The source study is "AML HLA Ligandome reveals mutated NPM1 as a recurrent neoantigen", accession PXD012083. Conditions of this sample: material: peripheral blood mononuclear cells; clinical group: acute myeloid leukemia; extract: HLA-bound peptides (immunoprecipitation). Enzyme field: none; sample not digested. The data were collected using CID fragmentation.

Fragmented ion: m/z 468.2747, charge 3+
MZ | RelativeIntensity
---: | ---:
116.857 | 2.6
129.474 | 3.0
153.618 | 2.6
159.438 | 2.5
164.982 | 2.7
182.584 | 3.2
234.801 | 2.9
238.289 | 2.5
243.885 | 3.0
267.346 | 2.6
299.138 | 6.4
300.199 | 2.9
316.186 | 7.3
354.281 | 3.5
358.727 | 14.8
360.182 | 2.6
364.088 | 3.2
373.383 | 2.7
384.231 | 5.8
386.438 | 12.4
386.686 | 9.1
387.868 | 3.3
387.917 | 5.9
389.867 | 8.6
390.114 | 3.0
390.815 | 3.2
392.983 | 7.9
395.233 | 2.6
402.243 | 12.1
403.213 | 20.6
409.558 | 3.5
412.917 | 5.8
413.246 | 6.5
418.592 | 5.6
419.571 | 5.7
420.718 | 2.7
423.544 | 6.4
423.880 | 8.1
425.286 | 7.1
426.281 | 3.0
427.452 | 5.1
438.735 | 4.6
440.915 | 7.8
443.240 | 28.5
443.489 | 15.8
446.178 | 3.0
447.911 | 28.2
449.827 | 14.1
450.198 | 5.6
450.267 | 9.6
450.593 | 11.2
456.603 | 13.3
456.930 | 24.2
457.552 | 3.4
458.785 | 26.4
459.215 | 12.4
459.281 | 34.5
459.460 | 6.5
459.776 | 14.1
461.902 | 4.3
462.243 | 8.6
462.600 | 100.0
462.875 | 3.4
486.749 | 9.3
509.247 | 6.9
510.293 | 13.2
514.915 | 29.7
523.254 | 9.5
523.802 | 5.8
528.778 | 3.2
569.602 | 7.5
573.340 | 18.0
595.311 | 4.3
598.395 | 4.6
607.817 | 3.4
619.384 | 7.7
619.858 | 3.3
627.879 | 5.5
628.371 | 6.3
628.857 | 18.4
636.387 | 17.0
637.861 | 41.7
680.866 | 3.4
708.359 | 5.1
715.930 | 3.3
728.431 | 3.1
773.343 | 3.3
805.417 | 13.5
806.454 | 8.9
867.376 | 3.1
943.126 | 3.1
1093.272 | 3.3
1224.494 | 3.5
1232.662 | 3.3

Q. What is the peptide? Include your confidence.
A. KEVKLPGKGKSTM (confidence 0.95)

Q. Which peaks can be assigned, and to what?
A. {"462.600": "prec-NH3+++", "637.861": "y12++", "403.213": "y8++", "628.857": "y12-H2O++", "573.340": "y11++", "805.417": "y8", "523.254": "y5", "523.802": "y10++", "708.359": "y7", "598.395": "b5"}

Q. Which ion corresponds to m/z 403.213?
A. Ion: y8++. m/z: 403.213. Corresponds to the last 8 residues (PGKGKSTM), charge 2+.

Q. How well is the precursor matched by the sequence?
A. The calculated m/z comes out at 468.2744, for an error of +0.6 ppm.

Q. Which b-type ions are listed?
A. b5.